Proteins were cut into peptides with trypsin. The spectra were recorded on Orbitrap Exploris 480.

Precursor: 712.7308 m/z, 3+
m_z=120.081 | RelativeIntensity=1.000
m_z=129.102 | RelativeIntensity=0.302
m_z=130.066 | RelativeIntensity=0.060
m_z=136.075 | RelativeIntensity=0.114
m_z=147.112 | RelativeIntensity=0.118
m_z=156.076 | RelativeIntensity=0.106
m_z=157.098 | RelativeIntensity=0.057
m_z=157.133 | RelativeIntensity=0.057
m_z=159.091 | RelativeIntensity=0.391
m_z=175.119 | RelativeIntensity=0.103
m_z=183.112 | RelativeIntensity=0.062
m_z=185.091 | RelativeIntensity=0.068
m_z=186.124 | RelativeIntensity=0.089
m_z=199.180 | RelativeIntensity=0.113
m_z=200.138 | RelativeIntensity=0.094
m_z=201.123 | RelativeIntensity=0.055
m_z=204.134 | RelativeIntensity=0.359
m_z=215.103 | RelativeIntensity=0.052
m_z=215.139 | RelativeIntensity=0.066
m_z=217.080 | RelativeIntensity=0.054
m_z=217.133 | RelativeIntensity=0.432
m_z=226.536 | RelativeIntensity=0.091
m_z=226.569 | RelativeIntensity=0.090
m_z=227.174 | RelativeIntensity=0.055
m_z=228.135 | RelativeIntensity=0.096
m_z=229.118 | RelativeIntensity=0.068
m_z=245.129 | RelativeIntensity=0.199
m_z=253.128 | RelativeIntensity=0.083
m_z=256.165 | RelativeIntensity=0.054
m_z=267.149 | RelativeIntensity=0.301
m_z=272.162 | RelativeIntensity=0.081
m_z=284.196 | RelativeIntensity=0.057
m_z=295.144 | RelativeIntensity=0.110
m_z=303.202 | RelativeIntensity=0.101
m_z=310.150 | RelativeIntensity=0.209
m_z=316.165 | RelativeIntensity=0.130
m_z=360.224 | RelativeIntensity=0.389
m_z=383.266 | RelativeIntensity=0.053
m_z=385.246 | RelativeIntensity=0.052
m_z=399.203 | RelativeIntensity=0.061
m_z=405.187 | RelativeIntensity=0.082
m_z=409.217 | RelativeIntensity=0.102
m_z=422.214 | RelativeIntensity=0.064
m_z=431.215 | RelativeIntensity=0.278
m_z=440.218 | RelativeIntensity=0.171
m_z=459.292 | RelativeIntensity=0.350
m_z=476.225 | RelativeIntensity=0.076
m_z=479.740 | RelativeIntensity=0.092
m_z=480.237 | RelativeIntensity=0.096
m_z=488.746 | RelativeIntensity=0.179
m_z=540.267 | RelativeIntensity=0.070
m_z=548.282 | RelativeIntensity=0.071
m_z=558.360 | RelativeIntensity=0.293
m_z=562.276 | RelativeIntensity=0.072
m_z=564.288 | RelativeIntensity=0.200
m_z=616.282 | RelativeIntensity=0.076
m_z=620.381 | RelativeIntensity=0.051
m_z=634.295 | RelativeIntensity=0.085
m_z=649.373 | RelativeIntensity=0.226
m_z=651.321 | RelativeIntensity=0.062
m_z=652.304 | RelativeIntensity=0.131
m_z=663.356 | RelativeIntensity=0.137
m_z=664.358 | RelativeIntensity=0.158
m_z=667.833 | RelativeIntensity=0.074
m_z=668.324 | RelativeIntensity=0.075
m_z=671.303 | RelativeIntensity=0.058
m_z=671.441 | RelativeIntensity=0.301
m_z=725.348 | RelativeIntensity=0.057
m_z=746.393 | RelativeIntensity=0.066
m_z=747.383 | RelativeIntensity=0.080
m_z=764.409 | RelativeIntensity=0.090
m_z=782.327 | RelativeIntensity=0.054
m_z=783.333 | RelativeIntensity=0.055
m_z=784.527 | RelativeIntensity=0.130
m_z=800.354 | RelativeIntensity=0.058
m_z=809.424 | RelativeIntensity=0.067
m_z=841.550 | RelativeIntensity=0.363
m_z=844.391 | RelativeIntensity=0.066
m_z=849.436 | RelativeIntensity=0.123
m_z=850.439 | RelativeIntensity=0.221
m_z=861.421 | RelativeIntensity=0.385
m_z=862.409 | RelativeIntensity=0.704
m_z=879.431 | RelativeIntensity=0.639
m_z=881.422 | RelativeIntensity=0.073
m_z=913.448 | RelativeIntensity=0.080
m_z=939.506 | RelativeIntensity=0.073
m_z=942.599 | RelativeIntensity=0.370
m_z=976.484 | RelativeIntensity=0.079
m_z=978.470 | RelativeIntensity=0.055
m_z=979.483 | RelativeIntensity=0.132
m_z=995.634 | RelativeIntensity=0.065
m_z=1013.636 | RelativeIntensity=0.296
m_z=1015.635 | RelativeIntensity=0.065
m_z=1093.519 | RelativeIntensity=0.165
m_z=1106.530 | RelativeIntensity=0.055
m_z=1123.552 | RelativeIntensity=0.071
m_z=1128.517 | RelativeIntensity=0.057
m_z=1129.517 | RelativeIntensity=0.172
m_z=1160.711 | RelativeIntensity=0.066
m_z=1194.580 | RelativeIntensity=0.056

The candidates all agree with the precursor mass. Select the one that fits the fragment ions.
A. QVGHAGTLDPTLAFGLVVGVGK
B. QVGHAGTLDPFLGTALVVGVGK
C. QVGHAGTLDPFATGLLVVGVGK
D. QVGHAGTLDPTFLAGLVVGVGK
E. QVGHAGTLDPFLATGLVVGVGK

QVGHAGTLDPFATGLLVVGVGK (C).

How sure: confident
Ions assigned: imm F 120.081, y1-H2O 129.102, y1 147.112, int VG 157.098, y2-H2O 186.124, int LL-CO 199.180, a2 200.138, int LD-CO 201.123, y2 204.134, int TL 215.139, int PF-CO 217.133, int LL 227.174, b2 228.135, int LD 229.118, int PF 245.129, int VVG 256.165, int GTL 272.162, int GLL 284.196, y3 303.202, int PFA 316.165, y4 360.224, int GLLV 383.266, int TGLL 385.246, b4-NH3 405.187, b4 422.214, b9-H2O²⁺ 431.215, b9²⁺ 440.218, y5 459.292, b5-NH3 476.225, b10-H2O²⁺ 479.740, b10-NH3²⁺ 480.237, b10²⁺ 488.746, y6 558.360, b11²⁺ 562.276, y13-H2O²⁺ 620.381, b7-NH3 634.295, b7 651.321, b14-H2O²⁺ 667.833, b14-NH3²⁺ 668.324, y7 671.441, b8-H2O 746.393, b8-NH3 747.383, b8 764.409, y8 784.527, y9 841.550, b9-H2O 861.421, b9-NH3 862.409, b9 879.431, y10 942.599, b10 976.484, y11 1013.636, b11-NH3 1106.530, b11 1123.552, y12 1160.711, b12 1194.580